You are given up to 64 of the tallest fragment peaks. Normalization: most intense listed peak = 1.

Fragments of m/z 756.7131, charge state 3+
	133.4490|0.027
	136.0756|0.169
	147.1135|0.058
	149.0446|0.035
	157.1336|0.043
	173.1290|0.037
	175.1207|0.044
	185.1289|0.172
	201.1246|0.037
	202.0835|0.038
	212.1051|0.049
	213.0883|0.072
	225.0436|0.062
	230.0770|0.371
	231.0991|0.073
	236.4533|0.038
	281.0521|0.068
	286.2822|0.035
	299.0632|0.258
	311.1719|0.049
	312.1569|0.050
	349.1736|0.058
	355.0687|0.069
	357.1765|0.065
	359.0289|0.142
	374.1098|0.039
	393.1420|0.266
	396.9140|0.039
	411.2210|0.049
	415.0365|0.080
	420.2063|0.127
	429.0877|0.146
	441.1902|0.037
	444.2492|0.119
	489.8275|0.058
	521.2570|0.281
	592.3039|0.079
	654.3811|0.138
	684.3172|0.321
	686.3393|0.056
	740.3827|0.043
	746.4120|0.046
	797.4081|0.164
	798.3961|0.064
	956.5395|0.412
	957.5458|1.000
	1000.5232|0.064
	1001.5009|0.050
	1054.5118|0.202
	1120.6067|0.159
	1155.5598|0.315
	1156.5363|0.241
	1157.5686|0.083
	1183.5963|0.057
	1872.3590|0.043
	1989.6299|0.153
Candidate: IALADDSINSITEQLYTASDK
Probability correct: 0.99
Other candidates: -
Mods: none
Monoisotopic mass: 2267.1169 Da
Explained intensity: 28%
Bonds covered: 10 of 20
Organism: Trichoplusia ni
Neutral mass: 2267.117 Da
Peaks accounted for: 136.0756 -> imm Y | 147.1135 -> y_1 | 157.1336 -> a_2 | 185.1289 -> b_2 | 349.1736 -> y_3 | 420.2063 -> y_4 | 521.2570 -> y_5 | 684.3172 -> y_6 | 686.3393 -> b_7 | 797.4081 -> y_7 | 1054.5118 -> y_9 | 1155.5598 -> y_10

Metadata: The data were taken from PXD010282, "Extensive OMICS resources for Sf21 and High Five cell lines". The study's record names Spodoptera frugiperda and Trichoplusia ni. Experimental condition: strain: High Five; material: cells; extract: tryptic peptides, high pH reversed-phase prefractionated; method: MaxQuant Andromeda peak list, HCD FTMS. Protease: trypsin. Where isotope peaks gave a fragment's charge, it was converted to its singly charged m/z.